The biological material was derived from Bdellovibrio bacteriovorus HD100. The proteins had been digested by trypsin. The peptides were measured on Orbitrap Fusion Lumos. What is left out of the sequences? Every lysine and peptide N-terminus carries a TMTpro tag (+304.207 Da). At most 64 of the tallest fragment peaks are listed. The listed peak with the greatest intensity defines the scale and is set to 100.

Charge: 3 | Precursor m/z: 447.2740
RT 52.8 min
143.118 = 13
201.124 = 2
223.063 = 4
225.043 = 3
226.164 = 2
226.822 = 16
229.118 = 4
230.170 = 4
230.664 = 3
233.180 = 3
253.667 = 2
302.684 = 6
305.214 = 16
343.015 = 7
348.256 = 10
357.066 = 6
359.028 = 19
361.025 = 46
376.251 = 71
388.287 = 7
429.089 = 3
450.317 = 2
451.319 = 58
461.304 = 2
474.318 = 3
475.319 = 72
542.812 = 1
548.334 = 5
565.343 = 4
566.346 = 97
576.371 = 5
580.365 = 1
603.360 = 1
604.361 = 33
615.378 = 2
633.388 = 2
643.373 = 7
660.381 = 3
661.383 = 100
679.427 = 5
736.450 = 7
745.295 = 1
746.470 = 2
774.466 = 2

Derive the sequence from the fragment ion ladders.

The neutral mass calculated from the precursor m/z 447.2740 and charge 3+ is 1338.800 Da.

With water plus a proton (19.018) as the starting point, the y ladder from the C-terminus reads:
y1 451.319: +432.301 = K(+304.21)
y2 566.346: +115.027 = D
y3 679.427: +113.081 = L/I
y4 736.450: +57.023 = G
Mass difference, last y ion to MH+: 603.36 = a gap that fits L/I + W, after taking off the terminal +304.21 (order open)

b series from the N-terminal end, starting value H+ (1.007):
b1 376.251: +375.244 = A with the terminal +304.21
b2 475.319: +99.068 = V
b3 604.361: +129.042 = E
b4 661.383: +57.022 = G
b5 774.466: +113.083 = L/I
From the last b ion up to MH+ less water: 547.33 = a gap that fits D + K(+304.21) (order open)

The match is the peptide AVEGLDK. Its calculated mass is 1338.800 Da. The ladders do not distinguish L from I.

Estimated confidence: 98%
Fragment matches: y1 = 451.32; y1 2+ = 226.16; y2 = 566.35; y3 = 679.43; y4 = 736.45; b1 = 376.25; b2 = 475.32; b3 = 604.36; b4 = 661.38; b5 = 774.47; y2-H2O = 548.33; b4-H2O = 643.37; a1 = 348.26; a3 = 576.37; a4 = 633.39; a5 = 746.47; int VE-CO = 201.12; int VE = 229.12; cleaved tag = 305.21